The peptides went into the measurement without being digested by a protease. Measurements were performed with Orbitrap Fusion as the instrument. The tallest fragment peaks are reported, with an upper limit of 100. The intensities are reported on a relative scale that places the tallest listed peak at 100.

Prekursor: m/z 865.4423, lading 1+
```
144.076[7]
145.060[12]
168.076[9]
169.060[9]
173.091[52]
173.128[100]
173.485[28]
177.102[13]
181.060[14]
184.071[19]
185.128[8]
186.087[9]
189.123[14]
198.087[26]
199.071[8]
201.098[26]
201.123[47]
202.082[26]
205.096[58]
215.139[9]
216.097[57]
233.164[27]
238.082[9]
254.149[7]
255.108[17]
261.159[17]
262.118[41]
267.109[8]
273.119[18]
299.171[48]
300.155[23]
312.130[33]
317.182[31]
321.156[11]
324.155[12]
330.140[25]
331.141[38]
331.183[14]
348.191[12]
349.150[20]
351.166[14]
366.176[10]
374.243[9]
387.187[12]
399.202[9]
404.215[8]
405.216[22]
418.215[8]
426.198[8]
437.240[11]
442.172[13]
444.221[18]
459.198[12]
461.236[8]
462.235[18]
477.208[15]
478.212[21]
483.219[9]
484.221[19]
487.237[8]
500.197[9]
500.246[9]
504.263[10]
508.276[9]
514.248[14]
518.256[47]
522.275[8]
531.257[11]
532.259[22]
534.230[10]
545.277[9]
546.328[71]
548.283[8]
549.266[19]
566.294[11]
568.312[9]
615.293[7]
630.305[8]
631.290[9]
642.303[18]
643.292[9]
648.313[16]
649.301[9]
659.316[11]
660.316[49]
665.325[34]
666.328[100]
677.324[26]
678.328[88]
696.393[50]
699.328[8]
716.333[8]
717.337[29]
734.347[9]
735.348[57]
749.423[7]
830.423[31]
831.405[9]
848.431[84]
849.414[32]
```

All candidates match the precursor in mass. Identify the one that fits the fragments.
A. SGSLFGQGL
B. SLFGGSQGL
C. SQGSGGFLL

Choose B, SLFGGSQGL.

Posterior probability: 99%
Interpreted peaks: a2 173.128, y3-H2O 299.171, y6 518.256, b2 201.123, internal FGG 262.118, y7 665.325, y3 317.182, b7 677.324, internal GGS 202.082, internal GGSQ 330.140, b4 405.216, internal FGGS 349.150, b6 549.266, internal GGS-H2O 184.071, b5-H2O 444.221, internal GSQ 273.119, b5 462.235, internal GSQ-H2O 255.108, y2 189.123, b3 348.191, y4-NH3 387.187, b7-H2O 659.316, b6-H2O 531.257, b8 734.347, y6-H2O 500.246, y5 461.236, b8-H2O 716.333, y4 404.215